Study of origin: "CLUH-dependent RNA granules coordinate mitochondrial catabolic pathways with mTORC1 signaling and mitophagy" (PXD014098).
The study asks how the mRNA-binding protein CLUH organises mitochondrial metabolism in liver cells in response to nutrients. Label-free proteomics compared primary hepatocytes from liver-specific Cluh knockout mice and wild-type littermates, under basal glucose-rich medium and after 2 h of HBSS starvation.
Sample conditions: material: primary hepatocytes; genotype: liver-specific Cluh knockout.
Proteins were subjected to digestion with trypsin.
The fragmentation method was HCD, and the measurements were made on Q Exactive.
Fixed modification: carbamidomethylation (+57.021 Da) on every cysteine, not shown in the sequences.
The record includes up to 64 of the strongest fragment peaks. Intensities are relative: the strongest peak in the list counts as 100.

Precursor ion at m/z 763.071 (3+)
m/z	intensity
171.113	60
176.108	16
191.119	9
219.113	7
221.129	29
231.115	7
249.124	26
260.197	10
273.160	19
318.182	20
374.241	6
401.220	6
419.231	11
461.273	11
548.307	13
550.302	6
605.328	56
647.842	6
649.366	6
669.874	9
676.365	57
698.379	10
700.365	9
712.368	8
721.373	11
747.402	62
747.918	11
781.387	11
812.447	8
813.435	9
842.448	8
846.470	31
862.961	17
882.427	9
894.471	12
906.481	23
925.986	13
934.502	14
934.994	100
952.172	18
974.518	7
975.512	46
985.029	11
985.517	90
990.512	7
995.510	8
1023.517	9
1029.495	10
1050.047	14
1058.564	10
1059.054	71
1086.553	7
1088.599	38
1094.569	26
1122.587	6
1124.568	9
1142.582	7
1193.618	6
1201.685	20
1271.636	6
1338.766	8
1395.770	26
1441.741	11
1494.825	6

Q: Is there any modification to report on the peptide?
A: Yes, this peptide carries deamidation on Q14.

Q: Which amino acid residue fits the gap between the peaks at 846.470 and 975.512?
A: A gap of 129.042 fits glutamine (Q) with deamidation, residue mass 129.043.

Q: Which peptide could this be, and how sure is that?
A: VAFTGSTEVGHLIQ[Deamidated]VAAGSSNLK, 99%

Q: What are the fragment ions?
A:
| m/z | ion |
|---|---|
| 260.20 | y2 |
| 374.24 | y3 |
| 461.27 | y4 |
| 548.31 | y5 |
| 605.33 | y6 |
| 676.37 | y7 |
| 747.40 | y8 |
| 846.47 | y9 |
| 975.51 | y10 |
| 1088.60 | y11 |
| 1201.69 | y12 |
| 669.87 | y13++ |
| 1395.77 | y14 |
| 698.38 | y14++ |
| 1494.83 | y15 |
| 747.92 | y15++ |
| 812.45 | y16++ |
| 862.96 | y17++ |
| 906.48 | y18++ |
| 934.99 | y19++ |
| 985.52 | y20++ |
| 1059.05 | y21++ |
| 1094.57 | y22++ |
| 171.11 | b2 |
| 318.18 | b3 |
| 419.23 | b4 |
| 1441.74 | b14 |
| 721.37 | b14++ |
| 925.99 | y19-H2O++ |
| 1050.05 | y21-H2O++ |
| 401.22 | b4-H2O |
| 647.84 | b13-H2O++ |
| 712.37 | b14-H2O++ |
| 191.12 | internal AF-CO |
| 219.11 | internal AF |
| 221.13 | internal FT-CO |
| 231.12 | internal FT-H2O |
| 249.12 | internal FT |